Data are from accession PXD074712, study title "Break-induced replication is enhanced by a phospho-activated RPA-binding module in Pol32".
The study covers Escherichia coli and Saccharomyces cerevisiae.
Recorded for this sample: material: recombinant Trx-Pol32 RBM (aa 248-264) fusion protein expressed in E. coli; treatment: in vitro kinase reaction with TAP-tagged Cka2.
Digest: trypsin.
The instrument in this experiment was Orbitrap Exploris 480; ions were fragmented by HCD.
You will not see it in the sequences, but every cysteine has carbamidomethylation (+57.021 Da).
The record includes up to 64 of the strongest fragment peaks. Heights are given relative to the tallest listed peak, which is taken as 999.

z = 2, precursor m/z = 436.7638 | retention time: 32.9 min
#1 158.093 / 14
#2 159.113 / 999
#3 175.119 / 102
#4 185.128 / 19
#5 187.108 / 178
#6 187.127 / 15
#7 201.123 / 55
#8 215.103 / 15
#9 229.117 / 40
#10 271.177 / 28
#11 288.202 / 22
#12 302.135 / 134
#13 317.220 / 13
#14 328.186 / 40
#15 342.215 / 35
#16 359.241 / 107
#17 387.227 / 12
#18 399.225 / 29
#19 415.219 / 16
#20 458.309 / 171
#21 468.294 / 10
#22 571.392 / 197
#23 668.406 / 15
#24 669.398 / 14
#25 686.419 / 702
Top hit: SVDLVALR
Reliability: 0.99
Modifications: none
Formula: C38H69N11O12
Calculated mass: 871.5127 Da
Mass error: +0.4 ppm
Bonds covered: 6 of 7
Protein: ATP-dependent Clp protease ATP-binding subunit ClpA (clpA, P0ABI1)
Position in protein: 48-55
Protein's organism: Escherichia coli
Specificity: one end was not made by the enzyme
Order not fixed by the main ion series: S1-V2
Annotated peaks: 158.093 y1-NH3, 159.113 a2, 175.119 y1, 185.128 int(AL), 187.108 b2, 201.123 int(DL-CO), 215.103 int(VD), 229.117 int(DL), 271.177 y2-NH3, 288.202 y2, 302.135 b3, 328.186 int(VDL), 342.215 y3-NH3, 359.241 y3, 399.225 int(DLVA), 415.219 b4, 458.309 y4, 571.392 y5, 668.406 y6-H2O, 669.398 y6-NH3, 686.419 y6